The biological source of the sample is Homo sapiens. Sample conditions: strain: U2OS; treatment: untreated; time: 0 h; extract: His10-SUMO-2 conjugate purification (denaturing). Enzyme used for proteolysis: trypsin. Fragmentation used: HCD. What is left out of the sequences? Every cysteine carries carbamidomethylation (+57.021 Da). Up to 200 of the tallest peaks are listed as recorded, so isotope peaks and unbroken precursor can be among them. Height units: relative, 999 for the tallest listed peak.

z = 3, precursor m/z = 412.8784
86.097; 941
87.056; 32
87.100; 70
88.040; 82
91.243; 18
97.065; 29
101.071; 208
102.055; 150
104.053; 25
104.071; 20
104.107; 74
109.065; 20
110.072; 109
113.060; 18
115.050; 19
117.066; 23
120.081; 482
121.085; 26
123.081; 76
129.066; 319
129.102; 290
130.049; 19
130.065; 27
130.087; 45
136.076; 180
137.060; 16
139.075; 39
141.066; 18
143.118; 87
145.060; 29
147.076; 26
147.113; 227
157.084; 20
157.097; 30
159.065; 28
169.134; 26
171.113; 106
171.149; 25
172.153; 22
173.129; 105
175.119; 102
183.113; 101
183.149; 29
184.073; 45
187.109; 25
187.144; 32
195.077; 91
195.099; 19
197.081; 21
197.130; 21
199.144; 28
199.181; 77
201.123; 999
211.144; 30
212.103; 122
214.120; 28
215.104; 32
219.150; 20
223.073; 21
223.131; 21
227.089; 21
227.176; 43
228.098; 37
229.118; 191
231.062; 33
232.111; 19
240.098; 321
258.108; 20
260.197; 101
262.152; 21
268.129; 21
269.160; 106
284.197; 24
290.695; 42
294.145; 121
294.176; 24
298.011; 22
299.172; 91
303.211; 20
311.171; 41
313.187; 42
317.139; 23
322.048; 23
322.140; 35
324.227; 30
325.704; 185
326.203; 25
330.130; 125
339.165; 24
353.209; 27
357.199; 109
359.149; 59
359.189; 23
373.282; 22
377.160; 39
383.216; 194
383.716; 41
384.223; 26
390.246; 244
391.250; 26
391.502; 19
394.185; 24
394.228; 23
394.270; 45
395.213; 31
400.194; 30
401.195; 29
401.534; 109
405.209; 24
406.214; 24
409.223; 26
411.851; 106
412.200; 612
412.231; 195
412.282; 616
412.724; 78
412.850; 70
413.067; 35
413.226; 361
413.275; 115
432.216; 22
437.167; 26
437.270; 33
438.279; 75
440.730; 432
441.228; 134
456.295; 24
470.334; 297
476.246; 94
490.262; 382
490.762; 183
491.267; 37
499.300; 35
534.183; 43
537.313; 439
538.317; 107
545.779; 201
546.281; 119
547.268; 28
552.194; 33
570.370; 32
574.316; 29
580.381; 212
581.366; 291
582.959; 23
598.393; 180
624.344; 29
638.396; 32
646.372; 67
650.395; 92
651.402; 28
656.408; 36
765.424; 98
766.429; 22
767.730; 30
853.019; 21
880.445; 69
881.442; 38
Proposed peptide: EQVN[Deamidated]DLFSRK, probability 99%
Modified residues: deamidation on N4; Intensity explained: 49%; Bonds covered: 8 of 9; Residues the ladder does not order: E1-Q2
Identified fragments: 86.097 immonium L/I, 87.100 immonium L/I isotope, 88.040 immonium D, 101.071 immonium Q, 102.055 a1, 120.081 immonium F, 121.085 immonium F isotope, 129.102 y1-18, 130.087 y1-17, 147.113 y1, 187.109 VN[Deamidated]-28 internal, 201.123 DL-28 internal, 215.104 VN[Deamidated] internal, 229.118 DL internal, 231.062 N[Deamidated]D internal, 240.098 b2-18, 258.108 b2, 269.160 y4^2, 303.211 y2, 325.704 y5^2, 326.203 y5^2 isotope, 330.130 VN[Deamidated]D internal, 339.165 b3-18, 383.216 y6^2, 383.716 y6^2 isotope, 390.246 y3, 391.250 y3 isotope, 432.216 y7-17^2, 440.730 y7^2, 441.228 y7^2 isotope, 490.262 y8^2, 490.762 y8^2 isotope, 491.267 y8^2 2nd isotope, 537.313 y4, 538.317 y4 isotope, 545.779 y9-17^2, 546.281 y9-17^2 isotope, 650.395 y5, 651.402 y5 isotope, 765.424 y6, 766.429 y6 isotope, 880.445 y7, 881.442 y7 isotope